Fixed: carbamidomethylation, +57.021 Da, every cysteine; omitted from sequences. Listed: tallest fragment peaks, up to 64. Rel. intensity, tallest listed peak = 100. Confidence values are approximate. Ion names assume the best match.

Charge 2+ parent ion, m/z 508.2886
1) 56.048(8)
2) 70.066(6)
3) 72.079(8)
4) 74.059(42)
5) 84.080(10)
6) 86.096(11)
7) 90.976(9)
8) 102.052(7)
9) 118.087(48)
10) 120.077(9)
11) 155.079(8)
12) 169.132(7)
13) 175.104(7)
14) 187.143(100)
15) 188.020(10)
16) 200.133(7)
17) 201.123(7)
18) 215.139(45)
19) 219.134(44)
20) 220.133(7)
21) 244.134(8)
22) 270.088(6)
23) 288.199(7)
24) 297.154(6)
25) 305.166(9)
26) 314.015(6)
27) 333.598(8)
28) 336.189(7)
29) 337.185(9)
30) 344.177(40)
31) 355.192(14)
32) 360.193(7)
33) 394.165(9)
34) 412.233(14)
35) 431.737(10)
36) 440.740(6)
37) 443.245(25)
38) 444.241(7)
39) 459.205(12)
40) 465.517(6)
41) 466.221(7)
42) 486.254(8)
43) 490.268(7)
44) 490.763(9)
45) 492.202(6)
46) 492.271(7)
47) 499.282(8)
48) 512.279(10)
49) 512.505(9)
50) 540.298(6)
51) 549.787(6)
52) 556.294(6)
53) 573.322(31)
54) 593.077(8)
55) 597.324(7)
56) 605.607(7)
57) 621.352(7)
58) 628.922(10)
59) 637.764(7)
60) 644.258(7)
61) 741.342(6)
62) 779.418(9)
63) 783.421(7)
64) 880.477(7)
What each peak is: a2 at 187.143, y1 at 118.087, b2 at 215.139, y2 at 219.134, a1 at 74.059, b3 at 344.177, y6 at 573.322, b4 at 443.245, imm. L/I at 86.096, b8-H2O at 779.418, prec-H2O^2 at 499.282, imm. V at 72.079, y2-H2O at 201.123, b6-H2O at 621.352, y8-H2O at 783.421, b9-H2O at 880.477, b5 at 540.298, imm. P at 70.066
Top hit: TIEVPVGTTV
Estimated confidence: 0.99
PTMs: none | Formula: C45H78N10O16 | Calculated mass: 1014.5597 Da | Precursor mass error: +2.9 ppm | Matched intensity: 55% | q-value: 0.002 | Source protein: Copper-binding plastocyanin like protein (pcy, I3R9L7) | Location: 82-91 | Species: Haloferax mediterranei | Termini: one end was not made by the enzyme | Order taken from the database: T1-I2, V6-T8

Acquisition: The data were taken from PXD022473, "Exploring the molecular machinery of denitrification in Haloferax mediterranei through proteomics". The sample was sourced from Haloferax mediterranei ATCC 33500. Protease for the digest: trypsin. Method used for fragmentation: CID.